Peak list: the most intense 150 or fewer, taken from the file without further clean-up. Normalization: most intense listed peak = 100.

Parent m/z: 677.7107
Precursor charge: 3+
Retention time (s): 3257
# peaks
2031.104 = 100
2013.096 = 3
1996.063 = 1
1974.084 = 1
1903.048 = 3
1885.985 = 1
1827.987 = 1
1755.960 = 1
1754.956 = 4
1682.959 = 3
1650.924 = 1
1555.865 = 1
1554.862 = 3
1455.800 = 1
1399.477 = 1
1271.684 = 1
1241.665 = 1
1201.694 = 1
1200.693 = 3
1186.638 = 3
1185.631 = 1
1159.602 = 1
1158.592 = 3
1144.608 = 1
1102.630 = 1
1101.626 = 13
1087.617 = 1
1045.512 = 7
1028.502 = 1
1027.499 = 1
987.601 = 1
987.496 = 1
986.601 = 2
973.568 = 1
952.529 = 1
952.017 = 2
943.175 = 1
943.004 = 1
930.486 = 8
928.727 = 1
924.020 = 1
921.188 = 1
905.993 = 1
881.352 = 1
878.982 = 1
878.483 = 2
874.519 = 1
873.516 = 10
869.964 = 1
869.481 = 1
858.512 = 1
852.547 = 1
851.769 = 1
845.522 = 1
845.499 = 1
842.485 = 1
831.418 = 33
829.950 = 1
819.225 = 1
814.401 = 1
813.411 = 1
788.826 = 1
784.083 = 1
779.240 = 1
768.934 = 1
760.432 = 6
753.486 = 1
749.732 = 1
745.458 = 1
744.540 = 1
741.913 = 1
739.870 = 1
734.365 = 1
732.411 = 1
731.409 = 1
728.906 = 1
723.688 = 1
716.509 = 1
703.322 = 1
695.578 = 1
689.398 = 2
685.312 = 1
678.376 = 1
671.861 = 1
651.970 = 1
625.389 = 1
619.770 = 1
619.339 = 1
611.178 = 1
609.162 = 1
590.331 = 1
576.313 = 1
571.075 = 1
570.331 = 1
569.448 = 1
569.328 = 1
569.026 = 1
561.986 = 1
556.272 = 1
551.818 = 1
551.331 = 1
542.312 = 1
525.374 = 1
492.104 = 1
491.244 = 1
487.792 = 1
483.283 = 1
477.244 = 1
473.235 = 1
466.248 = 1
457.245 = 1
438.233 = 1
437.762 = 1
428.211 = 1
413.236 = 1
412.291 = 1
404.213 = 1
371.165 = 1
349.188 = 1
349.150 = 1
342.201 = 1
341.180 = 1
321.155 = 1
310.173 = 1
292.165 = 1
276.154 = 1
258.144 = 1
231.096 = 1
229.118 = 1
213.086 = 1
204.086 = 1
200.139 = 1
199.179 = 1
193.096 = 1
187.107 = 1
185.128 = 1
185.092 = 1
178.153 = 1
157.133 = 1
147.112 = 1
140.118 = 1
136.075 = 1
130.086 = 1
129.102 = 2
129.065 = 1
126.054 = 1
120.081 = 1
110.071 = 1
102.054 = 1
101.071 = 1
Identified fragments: a2 101.071, immonium E 102.054, b2 129.065, y1-H2O 129.102, y1-NH3 130.086, immonium Y 136.075, y1 147.112, int. LA-CO 157.133, int. PD-CO 185.092, int. LA 185.128, int. PD 213.086, int. LD 229.118, y2-H2O 258.144, y2 276.154, int. YK 292.165, y5(2+) 310.173, a4 321.155, int. PDK 341.180, int. LLD 342.201, b4 349.150, int. GYK 349.188, y3 404.213, int. KVLA 412.291, int. ALLD 413.236, int. PDKS 428.211, y4-H2O 473.235, b5 477.244, y4 491.244, b11-H2O(2+) 542.312, int. PDKSQ 556.272, b6 576.313, y5 619.339, y12(2+) 671.861, int. PDKSQE 685.312, b7 689.398, y6 734.365, b8 760.432, y14-H2O(2+) 768.934, y7-H2O 813.411, y7 831.418, a9 845.522, b17-H2O(2+) 869.481, b17-NH3(2+) 869.964, b9 873.516, b9 iso1 874.519, b17(2+) 878.483, b17(2+) iso1 878.982, y8 930.486, b18(2+) 943.004, b10 986.601, b10 iso1 987.601, y9-H2O 1027.499, y9-H2O iso1 1028.502, y9 1045.512, b11 1101.626, b11 iso1 1102.630, y10 1158.592, y10 iso1 1159.602, b12 1200.693, b12 iso1 1201.694, y11 1271.684, y13 1455.800, y14 1554.862, y14 iso1 1555.865, y15 1682.959, y17 1903.048, y18 1974.084, precursor 2031.104
Top hit: GAGYKVLALLDVPDKSQEK (high, 99%)
PTMs: none | Elemental formula: C91H151N23O29 | Theoretical neutral mass: 2030.1048 Da | Mass error: +2.7 ppm | Matched intensity: 86% | Bond coverage: 17 of 18 | Protein match: Golgi-resident adenosine 3',5'-bisphosphate 3'-phosphatase (BPNT2, Q2KJ53) | Location: 271-289 | Taxon: Bos taurus | Residues the ladder does not order: G3-Y4

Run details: This sample is of Bos taurus origin. Proteolytic digestion was not part of the sample preparation.